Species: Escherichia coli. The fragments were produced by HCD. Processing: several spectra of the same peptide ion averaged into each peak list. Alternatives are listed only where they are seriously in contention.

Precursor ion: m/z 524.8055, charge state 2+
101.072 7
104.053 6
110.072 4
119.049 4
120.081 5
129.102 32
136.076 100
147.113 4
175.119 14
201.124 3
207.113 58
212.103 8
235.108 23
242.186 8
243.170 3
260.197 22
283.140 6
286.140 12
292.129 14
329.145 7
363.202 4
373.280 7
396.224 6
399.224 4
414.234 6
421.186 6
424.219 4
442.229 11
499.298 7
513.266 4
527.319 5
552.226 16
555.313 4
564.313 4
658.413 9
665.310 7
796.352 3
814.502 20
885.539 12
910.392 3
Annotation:
- y2 +KI, 260.197
- y3 +I, 373.280
- y6 +GDI, 658.413
- y8 +GV, 814.502
- y9 +A, 885.539
- b2 +YA, 235.108
- b3 +G, 292.129
- y2-H2O, 242.186
- y2-NH3, 243.170
- a2, 207.113
- internal GDI, 286.140
- internal GVGD, 329.145
- internal GDII, 399.224
- imm. Y, 136.076
Candidate: YAGVGDIIKI [near certain]
Backbone bonds with an ion: 6 of 9
Source protein: Large ribosomal subunit protein uL14 (rplN, P0ADY3)
Protein positions: 32-41
Species: Escherichia coli
Order taken from the database: G5-I7, K9-I10